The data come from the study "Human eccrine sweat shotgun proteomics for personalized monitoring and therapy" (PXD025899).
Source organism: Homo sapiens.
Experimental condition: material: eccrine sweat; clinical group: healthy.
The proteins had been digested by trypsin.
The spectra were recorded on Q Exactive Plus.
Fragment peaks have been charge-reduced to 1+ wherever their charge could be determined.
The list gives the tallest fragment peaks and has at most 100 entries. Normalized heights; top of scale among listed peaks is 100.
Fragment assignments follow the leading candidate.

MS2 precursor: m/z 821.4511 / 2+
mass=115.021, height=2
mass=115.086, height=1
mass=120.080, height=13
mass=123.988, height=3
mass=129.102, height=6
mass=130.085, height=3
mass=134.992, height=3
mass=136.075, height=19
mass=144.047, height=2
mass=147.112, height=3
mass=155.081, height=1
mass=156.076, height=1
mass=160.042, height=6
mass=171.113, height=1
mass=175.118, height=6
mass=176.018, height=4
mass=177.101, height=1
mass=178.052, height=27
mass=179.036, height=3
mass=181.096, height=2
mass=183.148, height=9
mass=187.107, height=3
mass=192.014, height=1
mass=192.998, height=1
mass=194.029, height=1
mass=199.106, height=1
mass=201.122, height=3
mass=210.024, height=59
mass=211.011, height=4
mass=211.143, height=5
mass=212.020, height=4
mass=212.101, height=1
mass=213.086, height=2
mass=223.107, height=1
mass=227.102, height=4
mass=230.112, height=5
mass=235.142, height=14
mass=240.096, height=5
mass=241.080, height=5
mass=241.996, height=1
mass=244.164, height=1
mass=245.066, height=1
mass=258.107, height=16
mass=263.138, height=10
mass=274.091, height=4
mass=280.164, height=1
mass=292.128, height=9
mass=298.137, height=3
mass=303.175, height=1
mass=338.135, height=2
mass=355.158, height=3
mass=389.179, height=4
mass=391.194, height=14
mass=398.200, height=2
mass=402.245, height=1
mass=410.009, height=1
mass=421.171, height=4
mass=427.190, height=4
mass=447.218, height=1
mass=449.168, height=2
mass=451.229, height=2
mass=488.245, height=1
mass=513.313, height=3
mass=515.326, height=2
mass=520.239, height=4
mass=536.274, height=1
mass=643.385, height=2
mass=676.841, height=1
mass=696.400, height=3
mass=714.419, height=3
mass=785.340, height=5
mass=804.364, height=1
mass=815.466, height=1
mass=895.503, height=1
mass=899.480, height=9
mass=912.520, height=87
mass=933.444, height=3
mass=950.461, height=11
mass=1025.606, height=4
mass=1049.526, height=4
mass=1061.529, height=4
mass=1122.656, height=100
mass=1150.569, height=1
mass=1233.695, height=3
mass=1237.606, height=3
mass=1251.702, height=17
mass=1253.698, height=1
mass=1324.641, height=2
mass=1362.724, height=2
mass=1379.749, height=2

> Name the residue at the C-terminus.
Arginine, written R.

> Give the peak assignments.
175.118 [y1 +R]; 303.175 [y2 +Q]; 402.245 [y3 +V]; 515.326 [y4 +L]; 643.385 [y5 +Q]; 714.419 [y6 +A]; 815.466 [y7 +T]; 912.520 [y8 +P]; 1025.606 [y9 +I]; 513.313 [y9^2+]; 1122.656 [y10 +P]; 1251.702 [y11 +E]; 1379.749 [y12 +Q]; 263.138 [b2 +VY]; 391.194 [b3 +Q]; 520.239 [b4 +E]; 895.503 [y8-NH3]; 1233.695 [y11-H2O]; 1362.724 [y12-NH3]; 235.142 [a2]; 171.113 [int. PT-CO]; 181.096 [int. PT-H2O]; 183.148 [int. PI-CO]; 199.106 [int. PT]; 211.143 [int. PI]; 227.102 [int. EP]; 230.112 [int. QE-CO]; 240.096 [int. QE-H2O]; 258.107 [int. QE]; 292.128 [int. YQ]; 355.158 [int. QEP]; 398.200 [int. PTAQ]; 421.171 [int. YQE]; 136.075 [immonium Y]

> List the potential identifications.
VYQEPIPTAQLVQR 0.99

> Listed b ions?
b2, b3 and b4.

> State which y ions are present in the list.
y1, y2, y3, y4, y5, y6, y7, y8, y9, y10, y11 and y12.

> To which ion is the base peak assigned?
The peak at m/z 1122.656 is assigned to y10, which represents the last 10 residues (PIPTAQLVQR), charge 1+.

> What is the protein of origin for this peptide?
Proteasome subunit alpha type-2 (PSMA2, P25787), residues 100 to 113.